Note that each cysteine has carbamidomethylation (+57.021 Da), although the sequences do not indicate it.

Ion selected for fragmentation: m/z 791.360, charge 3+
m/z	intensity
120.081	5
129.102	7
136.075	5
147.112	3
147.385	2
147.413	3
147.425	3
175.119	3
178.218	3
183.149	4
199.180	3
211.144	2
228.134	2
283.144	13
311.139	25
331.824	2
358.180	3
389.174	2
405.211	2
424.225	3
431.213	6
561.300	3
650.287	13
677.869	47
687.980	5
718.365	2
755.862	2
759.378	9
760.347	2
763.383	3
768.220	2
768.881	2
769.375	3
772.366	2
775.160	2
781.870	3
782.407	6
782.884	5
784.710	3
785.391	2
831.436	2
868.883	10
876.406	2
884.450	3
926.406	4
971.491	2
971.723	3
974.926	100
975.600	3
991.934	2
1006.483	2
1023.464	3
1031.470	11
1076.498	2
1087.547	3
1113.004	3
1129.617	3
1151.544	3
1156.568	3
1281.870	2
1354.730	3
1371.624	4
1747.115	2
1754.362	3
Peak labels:
- y16^2+, 974.926
- b2, 311.139
- y16^3+, 650.287
- a2, 283.144
- y17^2+, 1031.470
- y14^2+, 868.883
- y17^3+, 687.980
- imm(Y), 136.075
- imm(F), 120.081
- y15^2+, 926.406
- internal IP-CO, 183.149
- b3, 424.225
- y18^2+, 1113.004
- y1, 175.119
- internal IP, 211.144
What it could be:
#1 FYIPDMNSRMAGQYSCIYR: 0.90
Modifications: only the fixed ones
Elemental formula: C104H154N28O30S3
Explained intensity: 52%
Order not shown by the fragments: M6-Y18

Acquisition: Sample conditions: run type: standard. Note that fragmentation was by HCD. Material: synthetic peptides.